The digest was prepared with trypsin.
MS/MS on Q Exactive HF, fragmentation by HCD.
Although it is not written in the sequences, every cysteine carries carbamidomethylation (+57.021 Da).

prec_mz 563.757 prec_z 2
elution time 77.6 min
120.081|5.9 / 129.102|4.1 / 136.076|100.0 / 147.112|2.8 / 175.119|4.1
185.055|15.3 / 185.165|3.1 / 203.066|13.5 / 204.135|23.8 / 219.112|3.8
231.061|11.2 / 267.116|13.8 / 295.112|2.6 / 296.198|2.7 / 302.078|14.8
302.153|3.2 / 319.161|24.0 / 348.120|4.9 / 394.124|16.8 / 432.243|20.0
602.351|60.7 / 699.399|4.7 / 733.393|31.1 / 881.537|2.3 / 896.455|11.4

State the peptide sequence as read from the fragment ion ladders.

The precursor at m/z 563.757 with charge 2+ has a neutral mass of 1125.499 Da.

y ladder, starting at 19.018 for water plus a proton, read from the C-terminus:
y1 147.112: +128.094 = K
y2 204.135: +57.023 = G
y3 319.161: +115.026 = D
y4 432.243: +113.082 = L/I
y6 602.351: +170.108 = perhaps A + V, or G + L/I (order unknown)
y7 733.393: +131.042 = M
y8 896.455: +163.062 = Y
MH+ minus the last y ion: 230.05 = perhaps D + D

b ions in order from the N-terminus, measured from a proton (1.007):
b2 231.061: +230.054 = perhaps D + D
b3 394.124: +163.063 = Y

Sequence with mass gaps: {230.054}YM{170.108}LDGK. Any L could be I.

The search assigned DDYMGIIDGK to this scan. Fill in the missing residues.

The gap of 230.054 is DD, calculated 230.054.
The gap of 170.108 is GI, calculated 170.106.
The whole peptide comes to 1125.501 Da, against 1125.499 measured.

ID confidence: confident, 99%
Identified fragments: 147.112 (y1 +K), 204.135 (y2 +G), 319.161 (y3 +D), 432.243 (y4 +I), 602.351 (y6 +GI), 733.393 (y7 +M), 896.455 (y8 +Y), 231.061 (b2 +DD), 394.124 (b3 +Y), 129.102 (y1-H2O), 203.066 (a2), 267.116 (int. YM-CO), 295.112 (int. YM), 302.153 (int. MGI), 136.076 (immonium Y)